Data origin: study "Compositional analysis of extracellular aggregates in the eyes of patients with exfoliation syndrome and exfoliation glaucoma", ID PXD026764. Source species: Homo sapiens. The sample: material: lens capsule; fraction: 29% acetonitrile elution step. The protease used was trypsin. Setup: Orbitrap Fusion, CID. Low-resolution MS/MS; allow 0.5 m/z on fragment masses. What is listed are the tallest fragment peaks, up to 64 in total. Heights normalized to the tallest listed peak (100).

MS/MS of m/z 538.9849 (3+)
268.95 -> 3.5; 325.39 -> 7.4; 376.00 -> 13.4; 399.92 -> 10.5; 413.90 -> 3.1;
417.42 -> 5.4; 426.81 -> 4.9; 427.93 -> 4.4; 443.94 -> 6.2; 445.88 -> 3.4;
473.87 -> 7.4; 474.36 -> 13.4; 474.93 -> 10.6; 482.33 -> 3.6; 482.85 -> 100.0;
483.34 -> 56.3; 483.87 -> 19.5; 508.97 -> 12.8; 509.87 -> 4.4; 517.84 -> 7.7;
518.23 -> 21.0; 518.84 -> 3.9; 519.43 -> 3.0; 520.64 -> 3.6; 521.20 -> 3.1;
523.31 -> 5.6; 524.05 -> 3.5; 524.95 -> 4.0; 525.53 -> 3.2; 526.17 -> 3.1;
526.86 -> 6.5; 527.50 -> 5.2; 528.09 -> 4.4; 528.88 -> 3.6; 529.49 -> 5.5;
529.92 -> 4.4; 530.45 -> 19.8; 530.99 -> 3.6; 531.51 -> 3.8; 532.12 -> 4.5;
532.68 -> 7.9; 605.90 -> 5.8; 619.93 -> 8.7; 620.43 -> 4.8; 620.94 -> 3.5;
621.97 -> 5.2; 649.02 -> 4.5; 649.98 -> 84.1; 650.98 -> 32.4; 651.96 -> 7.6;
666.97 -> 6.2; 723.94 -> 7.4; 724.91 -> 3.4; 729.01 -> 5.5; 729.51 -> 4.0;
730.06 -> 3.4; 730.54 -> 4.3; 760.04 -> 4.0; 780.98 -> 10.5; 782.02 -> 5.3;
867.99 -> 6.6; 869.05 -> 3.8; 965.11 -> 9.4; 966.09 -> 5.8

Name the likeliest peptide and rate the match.
[TMT6plex]-AVHLPSGGQYK[TMT6plex]
Assignment confidence: 95%

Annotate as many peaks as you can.
376.00 (y1), 666.97 (y3), 723.94 (y4), 780.98 (y5), 867.99 (y6), 965.11 (y7), 482.85 (y7++), 399.92 (b2), 649.98 (b4), 474.93 (b8++), 619.93 (b10++), 508.97 (a3), 530.45 (y8-H2O++ or b9-NH3++), 650.98 (b4 isotope), 724.91 (y4 isotope), 782.02 (y5 isotope), 869.05 (y6 isotope), 966.09 (y7 isotope)

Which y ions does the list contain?
y1, y3, y4, y5, y6 and y7.

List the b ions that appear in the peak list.
b2, b4, b8 and b10.

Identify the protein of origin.
Gamma-crystallin S (CRYGS, P22914), residues 85 to 95.